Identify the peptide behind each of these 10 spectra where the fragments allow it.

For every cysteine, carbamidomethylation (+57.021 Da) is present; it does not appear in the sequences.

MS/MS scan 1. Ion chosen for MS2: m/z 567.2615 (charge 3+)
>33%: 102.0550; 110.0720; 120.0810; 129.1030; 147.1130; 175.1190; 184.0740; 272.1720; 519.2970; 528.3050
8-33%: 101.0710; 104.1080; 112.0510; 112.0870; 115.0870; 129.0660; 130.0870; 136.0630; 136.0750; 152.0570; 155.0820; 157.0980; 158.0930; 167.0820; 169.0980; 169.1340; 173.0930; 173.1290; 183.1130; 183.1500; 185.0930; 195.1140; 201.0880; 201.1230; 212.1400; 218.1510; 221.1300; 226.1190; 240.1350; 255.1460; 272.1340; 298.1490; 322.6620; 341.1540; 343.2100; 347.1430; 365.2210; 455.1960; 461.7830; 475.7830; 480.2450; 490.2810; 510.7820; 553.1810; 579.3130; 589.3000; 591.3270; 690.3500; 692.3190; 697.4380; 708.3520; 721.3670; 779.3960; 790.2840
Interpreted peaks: 147.11: y1; 218.15: y2; 365.22: y3; 183.11: y3²⁺; 480.25: y4; 579.31: y5; 708.35: y6; 779.40: y7; 553.18: b4; 129.10: y1-H2O; 130.09: y1-NH3; 201.12: y2-NH3; 690.35: y6-H2O; 455.20: b4-H3PO4; 790.28: b7-H2O; 102.06: immonium E; 112.09: immonium R-NH3; 120.08: immonium F
Putative peptide: DNRS(ph)PASLAEVDFAK
Estimated confidence: 0.95
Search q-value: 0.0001; Order not fixed by the main ion series: D1-S4, P5-L8

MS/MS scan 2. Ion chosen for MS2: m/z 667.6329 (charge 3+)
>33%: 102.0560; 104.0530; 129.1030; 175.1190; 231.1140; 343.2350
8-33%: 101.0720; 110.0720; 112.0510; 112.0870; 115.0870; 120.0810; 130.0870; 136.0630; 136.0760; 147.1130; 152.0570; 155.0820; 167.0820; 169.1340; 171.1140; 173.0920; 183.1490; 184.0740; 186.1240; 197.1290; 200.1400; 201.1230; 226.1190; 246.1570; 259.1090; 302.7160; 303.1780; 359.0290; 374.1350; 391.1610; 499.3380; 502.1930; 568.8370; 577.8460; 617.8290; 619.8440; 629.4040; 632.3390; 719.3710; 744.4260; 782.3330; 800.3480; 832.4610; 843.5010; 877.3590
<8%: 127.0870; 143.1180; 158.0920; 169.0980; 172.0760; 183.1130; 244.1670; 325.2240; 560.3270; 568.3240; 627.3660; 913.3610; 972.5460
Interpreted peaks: 147.11: y1; 343.24: y3; 629.40: y6; 744.43: y7; 843.50: y8; 972.55: y9; 129.10: y1-H2O; 130.09: y1-NH3; 325.22: y3-H2O; 800.35: b8-H3PO4; 102.06: a1; 173.09: a2; 104.05: immonium M
Putative peptide: EAT(ph)KDDSAMEVDSAKPVK
Estimated confidence: 0.45
Other candidates: EATKDDS(ph)AMEVDSAKPVK (0.45)

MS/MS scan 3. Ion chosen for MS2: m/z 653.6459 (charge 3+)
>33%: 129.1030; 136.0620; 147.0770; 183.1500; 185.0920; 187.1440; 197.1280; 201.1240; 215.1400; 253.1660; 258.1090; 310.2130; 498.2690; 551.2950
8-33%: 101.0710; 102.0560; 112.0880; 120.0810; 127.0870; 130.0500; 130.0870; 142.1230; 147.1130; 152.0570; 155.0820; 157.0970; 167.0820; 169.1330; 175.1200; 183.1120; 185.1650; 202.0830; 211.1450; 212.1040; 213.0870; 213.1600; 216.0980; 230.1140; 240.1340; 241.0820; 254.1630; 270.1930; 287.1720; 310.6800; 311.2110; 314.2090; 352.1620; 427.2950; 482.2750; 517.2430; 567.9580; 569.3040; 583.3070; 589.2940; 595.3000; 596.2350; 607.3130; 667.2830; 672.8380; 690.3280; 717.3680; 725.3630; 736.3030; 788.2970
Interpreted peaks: 147.11: y1; 667.28: y6; 215.14: b2; 427.30: b4; 129.10: y1-H2O; 130.09: y1-NH3; 201.12: y2-NH3; 287.17: y3-H3PO4; 498.27: y5-H3PO4; 569.30: y6-H3PO4; 736.30: y7-H3PO4; 517.24: y10-H3PO4²⁺; 197.13: b2-H2O; 310.21: b3-H2O; 187.14: a2; 314.21: internal TLV
Putative peptide: LTLVVTNSPLSS(ph)APNS(ph)AK
Estimated confidence: 0.60
Other candidates: LTLVVTNSPLS(ph)SAPNS(ph)AK (0.20); LTLVVTNS(ph)PLSSAPNS(ph)AK (0.05)

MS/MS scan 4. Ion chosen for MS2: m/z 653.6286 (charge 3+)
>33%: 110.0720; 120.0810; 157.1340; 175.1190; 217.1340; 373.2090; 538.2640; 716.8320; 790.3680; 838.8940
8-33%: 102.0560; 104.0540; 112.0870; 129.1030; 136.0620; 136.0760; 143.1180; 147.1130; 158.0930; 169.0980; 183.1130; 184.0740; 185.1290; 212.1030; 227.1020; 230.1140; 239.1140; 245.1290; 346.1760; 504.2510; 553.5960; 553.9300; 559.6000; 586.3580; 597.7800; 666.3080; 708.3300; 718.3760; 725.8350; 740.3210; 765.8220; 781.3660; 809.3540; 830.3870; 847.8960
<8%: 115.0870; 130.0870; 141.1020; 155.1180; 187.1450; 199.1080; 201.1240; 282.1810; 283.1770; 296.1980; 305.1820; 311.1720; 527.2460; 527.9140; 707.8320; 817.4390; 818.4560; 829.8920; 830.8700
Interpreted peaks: 175.12: y1; 538.26: y4; 740.32: y6; 765.82: y12²⁺; 185.13: b2; 282.18: b3; 158.09: y1-NH3; 597.78: y10-H3PO4²⁺; 666.31: y11-H3PO4²⁺; 716.83: y12-H3PO4²⁺; 790.37: y13-H3PO4²⁺; 838.89: y14-H3PO4²⁺; 157.13: a2; 217.13: internal PF-CO; 239.11: internal TH; 245.13: internal PF; 346.18: internal PFT; 102.06: immonium E; 110.07: immonium H; 112.09: immonium R-NH3; 120.08: immonium F
Putative peptide: AIPFTHTRQS(ph)SDFSER
Estimated confidence: 0.75
Other candidates: AIPFTHT(ph)RQSSDFSER (0.15); AIPFTHTRQSS(ph)DFSER (0.05)

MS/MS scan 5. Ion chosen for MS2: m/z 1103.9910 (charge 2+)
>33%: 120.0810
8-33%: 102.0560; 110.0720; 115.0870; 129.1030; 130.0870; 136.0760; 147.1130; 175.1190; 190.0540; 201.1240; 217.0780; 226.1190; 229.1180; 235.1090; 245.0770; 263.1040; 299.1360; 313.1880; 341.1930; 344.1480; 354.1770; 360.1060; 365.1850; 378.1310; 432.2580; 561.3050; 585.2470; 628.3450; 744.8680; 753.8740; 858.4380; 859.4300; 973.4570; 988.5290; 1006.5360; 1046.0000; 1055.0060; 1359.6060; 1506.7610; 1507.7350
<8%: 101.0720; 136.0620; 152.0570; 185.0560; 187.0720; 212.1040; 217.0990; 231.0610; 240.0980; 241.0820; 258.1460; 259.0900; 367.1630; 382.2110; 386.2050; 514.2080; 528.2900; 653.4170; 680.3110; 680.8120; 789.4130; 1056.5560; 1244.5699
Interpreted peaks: 147.11: y1; 341.19: y3; 229.12: b2; 344.15: b3; 129.10: y1-H2O; 130.09: y1-NH3; 1506.76: y17-H3PO4; 753.87: y17-H3PO4²⁺; 514.21: b5-H2O; 585.25: b6-H2O; 201.12: a2; 1055.01: precursor-H3PO4²⁺; 110.07: immonium H
Putative peptide: DLDTSAPSGGVGGGRPSS(ph)STGHK
Estimated confidence: 0.15
Other candidates: DLDTSAPSGGVGGGRPS(ph)SSTGHK (0.15); DLDTSAPSGGVGGGRPSSS(ph)TGHK (0.10); DLDTSAPSGGVGGGRPSSST(ph)GHK (0.10)

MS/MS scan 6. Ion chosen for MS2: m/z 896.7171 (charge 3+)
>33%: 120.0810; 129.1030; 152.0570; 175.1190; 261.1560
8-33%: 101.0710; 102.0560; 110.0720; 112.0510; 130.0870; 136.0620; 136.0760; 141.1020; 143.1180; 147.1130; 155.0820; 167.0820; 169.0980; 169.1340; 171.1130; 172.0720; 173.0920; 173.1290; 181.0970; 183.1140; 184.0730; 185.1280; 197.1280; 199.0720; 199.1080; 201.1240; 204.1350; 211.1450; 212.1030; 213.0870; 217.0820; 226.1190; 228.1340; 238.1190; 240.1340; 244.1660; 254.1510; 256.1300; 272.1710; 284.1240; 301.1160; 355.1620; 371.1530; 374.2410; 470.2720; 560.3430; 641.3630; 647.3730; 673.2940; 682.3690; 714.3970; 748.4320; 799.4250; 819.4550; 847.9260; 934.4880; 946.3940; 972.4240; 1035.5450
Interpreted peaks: 147.11: y1; 204.14: y2; 261.16: y3; 374.24: y4; 560.34: y6; 647.37: y7; 748.43: y8; 819.46: y9; 934.49: y10; 1035.55: y11; 173.09: b2; 129.10: y1-H2O; 130.09: y1-NH3; 155.08: b2-H2O; 284.12: b3-H2O; 371.15: b4-H2O; 228.13: internal IGG; 102.06: immonium E; 120.08: immonium F
Putative peptide: ATESIAGES(ph)VANS(ph)EFTDATSSVIGGK
Estimated confidence: 0.30
Other candidates: ATES(ph)IAGES(ph)VANSEFTDATSSVIGGK (0.25); ATES(ph)IAGESVANS(ph)EFTDATSSVIGGK (0.20)

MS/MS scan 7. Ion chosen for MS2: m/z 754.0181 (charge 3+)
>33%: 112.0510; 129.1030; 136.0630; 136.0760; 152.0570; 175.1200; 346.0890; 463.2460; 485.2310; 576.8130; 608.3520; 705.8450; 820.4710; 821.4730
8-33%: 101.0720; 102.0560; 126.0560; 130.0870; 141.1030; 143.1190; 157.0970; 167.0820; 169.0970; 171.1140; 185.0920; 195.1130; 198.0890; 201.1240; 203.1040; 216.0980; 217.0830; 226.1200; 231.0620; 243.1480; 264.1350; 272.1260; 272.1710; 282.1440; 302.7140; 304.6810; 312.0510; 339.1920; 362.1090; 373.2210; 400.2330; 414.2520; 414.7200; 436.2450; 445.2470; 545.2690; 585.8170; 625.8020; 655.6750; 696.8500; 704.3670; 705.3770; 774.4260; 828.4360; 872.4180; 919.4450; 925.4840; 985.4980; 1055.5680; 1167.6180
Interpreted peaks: 175.12: y1; 414.25: y4; 608.35: y6; 304.68: y6²⁺; 872.42: y8; 485.23: y9²⁺; 625.80: y12²⁺; 203.10: b2; 339.19: y7-H3PO4²⁺; 774.43: y8-H3PO4; 436.25: y9-H3PO4²⁺; 1055.57: y11-H3PO4; 576.81: y12-H3PO4²⁺; 185.09: b2-H2O; 272.13: b3-H2O; 264.14: internal PPS-H2O; 282.14: internal PPS; 101.07: immonium Q
Putative peptide: TTSSMSISSQPPSPPS(ph)PPPAAR
Estimated confidence: 0.90
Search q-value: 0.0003; Order not fixed by the main ion series: S3-Q10, P11-S13, P15-S16, P19-A21

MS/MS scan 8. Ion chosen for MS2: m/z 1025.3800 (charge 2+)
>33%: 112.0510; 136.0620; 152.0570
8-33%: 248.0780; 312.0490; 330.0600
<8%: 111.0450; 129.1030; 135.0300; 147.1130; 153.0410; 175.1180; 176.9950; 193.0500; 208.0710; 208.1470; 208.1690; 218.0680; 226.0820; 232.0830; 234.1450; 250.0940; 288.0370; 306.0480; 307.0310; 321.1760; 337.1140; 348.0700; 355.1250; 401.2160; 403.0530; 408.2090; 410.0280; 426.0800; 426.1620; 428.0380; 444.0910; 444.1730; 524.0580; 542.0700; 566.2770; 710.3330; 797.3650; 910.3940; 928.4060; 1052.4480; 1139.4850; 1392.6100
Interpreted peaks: 147.11: y1; 234.15: y2; 321.18: y3; 408.21: y4; 566.28: y6; 710.33: y8; 797.37: y9; 129.10: y1-H2O; 1052.45: y12-H3PO4; 1139.49: y13-H3PO4; 444.17: b5-H3PO4
Putative peptide: ES(ph)SSAASISGS(ph)ESGSSASSSK
Estimated confidence: 0.20
Other candidates: ESS(ph)SAASISGS(ph)ESGSSASSSK (0.20); ESSS(ph)AASISGS(ph)ESGSSASSSK (0.20); ESSSAAS(ph)ISGS(ph)ESGSSASSSK (0.05)

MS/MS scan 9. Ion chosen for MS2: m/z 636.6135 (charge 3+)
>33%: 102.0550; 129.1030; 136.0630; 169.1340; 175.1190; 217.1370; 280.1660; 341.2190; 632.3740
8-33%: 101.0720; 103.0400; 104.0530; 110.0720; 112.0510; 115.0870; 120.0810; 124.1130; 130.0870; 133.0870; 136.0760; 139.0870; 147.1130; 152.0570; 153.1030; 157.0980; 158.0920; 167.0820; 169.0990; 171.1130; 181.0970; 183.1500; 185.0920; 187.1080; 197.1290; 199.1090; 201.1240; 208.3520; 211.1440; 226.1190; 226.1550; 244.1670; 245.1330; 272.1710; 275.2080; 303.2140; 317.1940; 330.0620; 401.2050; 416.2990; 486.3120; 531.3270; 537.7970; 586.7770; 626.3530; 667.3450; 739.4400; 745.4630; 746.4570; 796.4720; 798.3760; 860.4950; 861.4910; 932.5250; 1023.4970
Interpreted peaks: 147.11: y1; 275.21: y2; 667.35: y5; 798.38: y6; 1023.50: y8; 245.13: b2; 129.10: y1-H2O; 130.09: y1-NH3; 187.11: y3-NH3²⁺; 217.14: a2; 101.07: immonium Q; 104.05: immonium M; 136.08: immonium Y
Putative peptide: LMPSTSST(ph)PQMYNDKK
Estimated confidence: 0.30
Other candidates: LMPS(ph)TSSTPQMYNDKK (0.20); LMPSTSS(ph)TPQMYNDKK (0.15); LMPSTS(ph)STPQMYNDKK (0.15)

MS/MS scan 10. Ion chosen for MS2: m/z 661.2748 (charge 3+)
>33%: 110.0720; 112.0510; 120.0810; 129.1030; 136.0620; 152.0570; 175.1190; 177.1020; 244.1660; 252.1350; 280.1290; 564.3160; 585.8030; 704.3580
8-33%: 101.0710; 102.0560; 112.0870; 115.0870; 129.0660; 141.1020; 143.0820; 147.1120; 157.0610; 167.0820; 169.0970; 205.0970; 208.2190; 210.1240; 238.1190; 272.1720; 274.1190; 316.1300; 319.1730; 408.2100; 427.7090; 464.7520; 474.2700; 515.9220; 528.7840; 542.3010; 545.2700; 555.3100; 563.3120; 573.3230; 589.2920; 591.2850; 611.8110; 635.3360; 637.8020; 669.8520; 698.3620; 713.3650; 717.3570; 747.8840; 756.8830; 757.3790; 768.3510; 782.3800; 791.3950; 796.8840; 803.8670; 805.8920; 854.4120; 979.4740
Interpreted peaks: 175.12: y1; 319.17: y3; 545.27: y5; 408.21: y7²⁺; 464.75: y8²⁺; 528.78: y9²⁺; 585.80: y10²⁺; 635.34: y11²⁺; 205.10: b2; 669.85: y12-H3PO4²⁺; 713.37: y13-H3PO4²⁺; 756.88: y14-H3PO4²⁺; 274.12: b3-H3PO4; 177.10: a2; 101.07: immonium Q; 102.06: immonium E; 112.09: immonium R-NH3; 120.08: immonium F; 757.38: y14-H3PO4²⁺ iso1
Putative peptide: GFS(ph)SSS(ph)VNQLNRPESGR
Estimated confidence: 0.85
Other candidates: GFS(ph)SS(ph)SVNQLNRPESGR (0.05); GFSS(ph)SS(ph)VNQLNRPESGR (0.05)
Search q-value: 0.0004; Order not fixed by the main ion series: G1-F2, S3-S6, N11-R12, P13-E14, S15-G16

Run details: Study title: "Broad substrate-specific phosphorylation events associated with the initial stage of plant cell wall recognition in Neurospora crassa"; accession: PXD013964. Sample source (organism): Neurospora crassa. Mycelia lysed, reduced, alkylated, trypsin digested, C18 desalted; 200 µg peptides enriched for phosphopeptides by Fe3+-NTA IMAC; label-free LC-MS/MS on Q Exactive (HF) for global and phospho-proteome. The digest was prepared with trypsin.